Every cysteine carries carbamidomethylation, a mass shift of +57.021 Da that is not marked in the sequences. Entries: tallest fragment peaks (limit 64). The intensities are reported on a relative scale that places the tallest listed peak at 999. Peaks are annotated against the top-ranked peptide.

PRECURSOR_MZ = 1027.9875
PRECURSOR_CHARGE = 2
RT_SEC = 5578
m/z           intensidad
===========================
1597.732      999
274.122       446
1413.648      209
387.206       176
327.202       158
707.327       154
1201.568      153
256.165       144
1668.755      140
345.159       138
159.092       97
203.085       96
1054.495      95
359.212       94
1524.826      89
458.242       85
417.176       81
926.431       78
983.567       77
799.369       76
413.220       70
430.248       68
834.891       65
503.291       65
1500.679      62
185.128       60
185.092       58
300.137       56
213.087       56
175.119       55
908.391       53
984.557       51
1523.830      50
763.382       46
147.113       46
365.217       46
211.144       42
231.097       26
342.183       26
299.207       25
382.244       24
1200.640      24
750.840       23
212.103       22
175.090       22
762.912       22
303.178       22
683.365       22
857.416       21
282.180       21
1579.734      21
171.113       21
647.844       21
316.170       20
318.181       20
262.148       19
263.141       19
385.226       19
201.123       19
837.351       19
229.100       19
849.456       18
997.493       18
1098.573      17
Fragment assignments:
- 175.090: a2
- 175.119: y1
- 185.092: internal-PS
- 185.128: internal-AL
- 201.123: internal-LS
- 203.085: b2
- 213.087: internal-PD
- 256.165: internal-AAL
- 262.148: y2
- 274.122: b3
- 282.180: internal-LAP
- 327.202: internal-AALA
- 359.212: a4
- 387.206: b4
- 417.176: internal-PDFG
- 430.248: a5
- 458.242: b5
- 503.291: y4
- 707.327: y12(2+)
- 750.840: y13(2+)
- 763.382: y6
- 799.369: y14(2+)
- 834.891: y15(2+)
- 926.431: y7
- 1054.495: y9
- 1201.568: y10
- 1413.648: y12
- 1500.679: y13
- 1579.734: y14-H2O
- 1597.732: y14
- 1668.755: y15
Call: MAALAPSPDFGAYMEQLSR
Certainty: almost certain
Modified residues: none | Calculated mass: 2053.9601 Da | Share of listed intensity explained: 75% | Backbone bonds with an ion: 13 of 18 | Protein: DNA repair protein (MXAN_3572, Q1D6G1) | Residues: 1751-1769 | Species: Myxococcus xanthus

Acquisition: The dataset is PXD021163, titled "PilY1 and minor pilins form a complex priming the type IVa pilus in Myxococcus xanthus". The analysed material came from Myxococcus xanthus DK 1622. The protease here was trypsin. Instrument = Q Exactive.